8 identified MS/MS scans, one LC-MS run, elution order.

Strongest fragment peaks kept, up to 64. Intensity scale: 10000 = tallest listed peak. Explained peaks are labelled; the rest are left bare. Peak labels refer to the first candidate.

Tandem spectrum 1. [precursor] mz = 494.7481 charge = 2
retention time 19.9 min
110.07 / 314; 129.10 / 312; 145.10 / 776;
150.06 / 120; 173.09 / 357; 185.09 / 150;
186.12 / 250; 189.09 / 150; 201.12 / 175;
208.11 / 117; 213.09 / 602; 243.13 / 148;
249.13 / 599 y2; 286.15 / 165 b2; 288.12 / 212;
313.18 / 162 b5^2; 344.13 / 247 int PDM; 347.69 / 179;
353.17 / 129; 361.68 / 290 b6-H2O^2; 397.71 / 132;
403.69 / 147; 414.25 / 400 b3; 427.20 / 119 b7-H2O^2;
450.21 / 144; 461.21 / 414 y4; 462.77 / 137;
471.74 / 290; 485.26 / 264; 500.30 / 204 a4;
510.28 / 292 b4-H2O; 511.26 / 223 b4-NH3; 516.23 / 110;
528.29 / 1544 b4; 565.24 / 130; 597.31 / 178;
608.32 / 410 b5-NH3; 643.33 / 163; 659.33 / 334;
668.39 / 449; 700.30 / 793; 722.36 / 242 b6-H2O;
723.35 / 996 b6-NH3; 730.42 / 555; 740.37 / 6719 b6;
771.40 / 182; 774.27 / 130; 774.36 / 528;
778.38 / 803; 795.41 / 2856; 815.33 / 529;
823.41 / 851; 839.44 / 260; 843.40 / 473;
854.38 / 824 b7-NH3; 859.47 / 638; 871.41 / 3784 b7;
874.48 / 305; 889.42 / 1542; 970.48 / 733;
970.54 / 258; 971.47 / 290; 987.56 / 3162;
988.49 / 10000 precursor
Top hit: REKNPDMV
P(correct): 0.99
Mods: none; Bond coverage: 6 of 7; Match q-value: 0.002
Further peaks fit a co-eluting peptide: TADPSHQTM, 2+, precursor 494.21. Ions: y1 150.06, b2 173.09, b3 288.12, y4 516.23, y6 700.30, y7 815.33

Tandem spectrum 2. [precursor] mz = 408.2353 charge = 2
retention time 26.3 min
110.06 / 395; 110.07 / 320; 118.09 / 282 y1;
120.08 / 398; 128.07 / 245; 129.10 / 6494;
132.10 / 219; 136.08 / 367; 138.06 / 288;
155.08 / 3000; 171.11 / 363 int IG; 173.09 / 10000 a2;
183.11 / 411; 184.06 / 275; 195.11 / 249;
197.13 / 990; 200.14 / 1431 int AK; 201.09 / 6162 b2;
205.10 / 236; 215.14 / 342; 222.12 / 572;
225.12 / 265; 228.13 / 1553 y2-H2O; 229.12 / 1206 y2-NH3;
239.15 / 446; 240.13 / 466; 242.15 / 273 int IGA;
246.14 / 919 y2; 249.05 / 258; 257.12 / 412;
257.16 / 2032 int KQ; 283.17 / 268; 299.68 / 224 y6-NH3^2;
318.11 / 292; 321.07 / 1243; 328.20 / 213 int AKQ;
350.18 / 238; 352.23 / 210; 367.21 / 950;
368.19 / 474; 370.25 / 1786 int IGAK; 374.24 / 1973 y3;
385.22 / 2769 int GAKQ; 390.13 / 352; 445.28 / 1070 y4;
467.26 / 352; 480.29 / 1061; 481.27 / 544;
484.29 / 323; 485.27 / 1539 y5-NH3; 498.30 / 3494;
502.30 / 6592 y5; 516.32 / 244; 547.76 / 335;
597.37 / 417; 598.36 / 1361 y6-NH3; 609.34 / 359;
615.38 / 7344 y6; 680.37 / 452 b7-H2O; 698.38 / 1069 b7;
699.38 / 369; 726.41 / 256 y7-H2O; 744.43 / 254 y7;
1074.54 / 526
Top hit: AEIGAKQV
P(correct): 0.99
Mods: none; Bond coverage: 7 of 7; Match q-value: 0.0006

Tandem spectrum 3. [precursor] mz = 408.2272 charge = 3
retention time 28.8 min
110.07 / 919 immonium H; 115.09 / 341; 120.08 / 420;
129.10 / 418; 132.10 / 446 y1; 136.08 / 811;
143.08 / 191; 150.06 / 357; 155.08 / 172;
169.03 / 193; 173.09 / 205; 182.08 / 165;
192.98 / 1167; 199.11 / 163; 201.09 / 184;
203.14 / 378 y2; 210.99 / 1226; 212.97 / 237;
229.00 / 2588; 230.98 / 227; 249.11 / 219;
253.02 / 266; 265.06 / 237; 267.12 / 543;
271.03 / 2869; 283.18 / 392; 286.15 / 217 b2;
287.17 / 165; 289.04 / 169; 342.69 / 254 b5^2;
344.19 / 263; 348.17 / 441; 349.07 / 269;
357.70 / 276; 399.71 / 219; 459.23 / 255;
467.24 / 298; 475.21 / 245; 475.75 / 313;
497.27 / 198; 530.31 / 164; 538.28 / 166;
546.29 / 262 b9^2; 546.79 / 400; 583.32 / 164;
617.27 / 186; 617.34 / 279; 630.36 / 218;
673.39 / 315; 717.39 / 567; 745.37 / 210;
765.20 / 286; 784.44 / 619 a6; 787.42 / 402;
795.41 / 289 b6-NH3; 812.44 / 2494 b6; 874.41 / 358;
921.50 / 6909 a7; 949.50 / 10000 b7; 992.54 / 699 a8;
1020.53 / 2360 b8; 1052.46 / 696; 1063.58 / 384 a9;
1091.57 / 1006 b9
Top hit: RERELQHAAL
P(correct): 0.99
Mods: none; Bond coverage: 6 of 9; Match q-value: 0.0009

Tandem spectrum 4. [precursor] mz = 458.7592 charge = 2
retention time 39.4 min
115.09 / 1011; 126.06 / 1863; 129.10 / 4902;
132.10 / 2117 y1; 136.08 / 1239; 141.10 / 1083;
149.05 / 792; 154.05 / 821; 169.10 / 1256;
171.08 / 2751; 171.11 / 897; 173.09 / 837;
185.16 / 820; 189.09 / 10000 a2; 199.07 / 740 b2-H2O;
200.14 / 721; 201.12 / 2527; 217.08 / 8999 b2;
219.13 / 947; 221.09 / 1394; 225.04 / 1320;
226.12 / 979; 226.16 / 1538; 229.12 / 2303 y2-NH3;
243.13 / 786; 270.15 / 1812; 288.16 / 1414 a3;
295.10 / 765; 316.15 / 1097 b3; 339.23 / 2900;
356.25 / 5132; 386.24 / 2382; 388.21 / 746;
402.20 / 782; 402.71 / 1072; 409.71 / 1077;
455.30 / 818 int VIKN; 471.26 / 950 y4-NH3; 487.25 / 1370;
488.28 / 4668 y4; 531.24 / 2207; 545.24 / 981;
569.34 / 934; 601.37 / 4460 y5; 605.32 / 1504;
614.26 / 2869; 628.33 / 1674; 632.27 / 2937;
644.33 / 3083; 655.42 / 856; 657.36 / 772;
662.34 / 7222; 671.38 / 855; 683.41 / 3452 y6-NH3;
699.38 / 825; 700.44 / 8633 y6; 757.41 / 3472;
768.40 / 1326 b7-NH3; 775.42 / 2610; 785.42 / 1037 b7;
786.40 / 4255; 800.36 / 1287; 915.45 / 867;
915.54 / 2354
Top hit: SEVIKNNL
P(correct): 0.99
Mods: none; Bond coverage: 4 of 7; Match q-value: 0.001

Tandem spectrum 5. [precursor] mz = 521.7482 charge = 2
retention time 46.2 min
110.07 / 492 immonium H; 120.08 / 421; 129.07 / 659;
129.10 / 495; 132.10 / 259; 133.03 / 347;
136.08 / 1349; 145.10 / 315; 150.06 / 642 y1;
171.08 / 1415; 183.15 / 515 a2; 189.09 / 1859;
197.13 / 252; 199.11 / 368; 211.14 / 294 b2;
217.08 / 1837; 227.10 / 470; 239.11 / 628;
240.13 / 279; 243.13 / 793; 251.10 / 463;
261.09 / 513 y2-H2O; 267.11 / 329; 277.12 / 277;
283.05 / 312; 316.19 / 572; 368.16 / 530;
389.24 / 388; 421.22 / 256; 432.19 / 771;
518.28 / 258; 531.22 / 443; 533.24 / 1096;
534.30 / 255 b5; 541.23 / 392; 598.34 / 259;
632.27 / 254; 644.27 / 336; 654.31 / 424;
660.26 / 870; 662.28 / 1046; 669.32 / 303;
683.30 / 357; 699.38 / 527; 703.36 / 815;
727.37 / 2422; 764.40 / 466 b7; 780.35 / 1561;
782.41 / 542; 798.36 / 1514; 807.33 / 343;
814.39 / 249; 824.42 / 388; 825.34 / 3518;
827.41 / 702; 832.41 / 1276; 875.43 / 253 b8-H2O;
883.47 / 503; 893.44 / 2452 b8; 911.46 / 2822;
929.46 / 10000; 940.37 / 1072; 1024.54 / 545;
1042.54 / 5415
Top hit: LPSHVTEEM
P(correct): 0.90
Mods: none; Bond coverage: 4 of 8; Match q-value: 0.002
Further peaks fit a co-eluting peptide: LPENAEKEL, 2+, precursor 521.78. Ions: y1 132.10, y3 389.24, y4 518.28, b6 654.31, y6 703.36, b7 782.41, y7 832.41, y8 929.46

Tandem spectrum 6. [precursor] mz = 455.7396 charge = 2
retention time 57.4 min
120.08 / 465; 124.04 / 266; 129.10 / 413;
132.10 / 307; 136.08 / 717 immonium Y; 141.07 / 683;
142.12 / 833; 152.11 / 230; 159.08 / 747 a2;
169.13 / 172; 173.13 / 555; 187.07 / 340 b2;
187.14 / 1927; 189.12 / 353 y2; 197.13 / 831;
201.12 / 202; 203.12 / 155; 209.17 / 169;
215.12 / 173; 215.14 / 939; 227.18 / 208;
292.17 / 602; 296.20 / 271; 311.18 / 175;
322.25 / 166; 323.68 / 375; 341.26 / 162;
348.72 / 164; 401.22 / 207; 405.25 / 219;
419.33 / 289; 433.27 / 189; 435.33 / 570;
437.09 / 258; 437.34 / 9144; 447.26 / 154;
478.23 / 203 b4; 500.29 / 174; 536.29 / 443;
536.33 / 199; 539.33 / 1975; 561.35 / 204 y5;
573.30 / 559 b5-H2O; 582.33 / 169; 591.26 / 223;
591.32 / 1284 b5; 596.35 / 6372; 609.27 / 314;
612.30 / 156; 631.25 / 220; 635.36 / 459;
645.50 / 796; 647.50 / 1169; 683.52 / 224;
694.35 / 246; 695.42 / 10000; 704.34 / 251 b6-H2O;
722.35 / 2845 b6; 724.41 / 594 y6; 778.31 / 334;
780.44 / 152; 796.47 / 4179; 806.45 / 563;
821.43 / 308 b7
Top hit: GEYKIMVA
P(correct): 0.90
Mods: none; Bond coverage: 6 of 7; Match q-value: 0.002

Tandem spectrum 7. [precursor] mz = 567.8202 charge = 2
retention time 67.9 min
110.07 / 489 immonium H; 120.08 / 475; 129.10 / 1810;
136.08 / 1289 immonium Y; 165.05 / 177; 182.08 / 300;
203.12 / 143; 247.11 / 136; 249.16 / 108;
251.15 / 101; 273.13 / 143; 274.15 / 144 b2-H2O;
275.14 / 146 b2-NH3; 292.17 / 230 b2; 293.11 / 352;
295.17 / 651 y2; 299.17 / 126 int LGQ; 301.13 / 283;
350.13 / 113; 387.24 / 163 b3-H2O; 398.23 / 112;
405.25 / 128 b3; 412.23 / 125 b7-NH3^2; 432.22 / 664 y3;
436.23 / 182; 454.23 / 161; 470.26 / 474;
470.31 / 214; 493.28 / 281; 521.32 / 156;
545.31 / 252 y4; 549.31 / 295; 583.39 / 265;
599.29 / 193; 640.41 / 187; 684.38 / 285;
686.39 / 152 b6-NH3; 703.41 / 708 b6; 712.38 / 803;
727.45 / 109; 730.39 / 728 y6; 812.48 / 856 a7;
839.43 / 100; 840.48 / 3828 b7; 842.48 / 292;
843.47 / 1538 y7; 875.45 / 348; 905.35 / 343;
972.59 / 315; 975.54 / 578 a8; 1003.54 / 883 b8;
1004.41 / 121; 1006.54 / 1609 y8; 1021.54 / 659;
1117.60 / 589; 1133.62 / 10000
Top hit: KYLGQLHYL
P(correct): 0.99
Mods: none; Bond coverage: 7 of 8; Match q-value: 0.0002

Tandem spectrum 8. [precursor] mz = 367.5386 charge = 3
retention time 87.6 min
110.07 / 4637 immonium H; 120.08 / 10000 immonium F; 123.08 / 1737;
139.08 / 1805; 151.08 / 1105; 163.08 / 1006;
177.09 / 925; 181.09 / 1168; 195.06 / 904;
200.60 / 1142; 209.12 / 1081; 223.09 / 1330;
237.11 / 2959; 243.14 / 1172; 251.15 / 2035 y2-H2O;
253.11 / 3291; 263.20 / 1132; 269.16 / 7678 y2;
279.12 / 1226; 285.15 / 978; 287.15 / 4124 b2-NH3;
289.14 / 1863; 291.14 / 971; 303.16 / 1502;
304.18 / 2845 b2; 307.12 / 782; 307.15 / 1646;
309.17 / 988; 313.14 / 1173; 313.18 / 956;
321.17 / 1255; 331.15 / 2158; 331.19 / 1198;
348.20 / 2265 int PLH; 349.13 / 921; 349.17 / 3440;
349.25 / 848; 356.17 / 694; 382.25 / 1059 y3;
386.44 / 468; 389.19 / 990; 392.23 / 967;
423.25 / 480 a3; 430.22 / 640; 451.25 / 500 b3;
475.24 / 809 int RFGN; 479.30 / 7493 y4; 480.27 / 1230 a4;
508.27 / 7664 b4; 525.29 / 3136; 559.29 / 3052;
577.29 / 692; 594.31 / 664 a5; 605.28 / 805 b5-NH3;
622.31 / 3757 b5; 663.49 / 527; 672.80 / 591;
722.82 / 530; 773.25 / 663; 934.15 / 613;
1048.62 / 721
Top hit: FRFGNPLHI
P(correct): 0.99
Mods: none; Bond coverage: 6 of 8; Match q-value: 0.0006

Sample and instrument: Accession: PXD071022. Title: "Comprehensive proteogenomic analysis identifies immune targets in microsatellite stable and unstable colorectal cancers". This one is from Homo sapiens. Experimental condition: material: primary tumor tissue (large intestine); clinical group: colorectal adenocarcinoma; extract: HLA class I peptides (W6/32 immunoprecipitation). Take into account that no protease digestion was applied to these peptides. Note that the instrument was Orbitrap Ascend.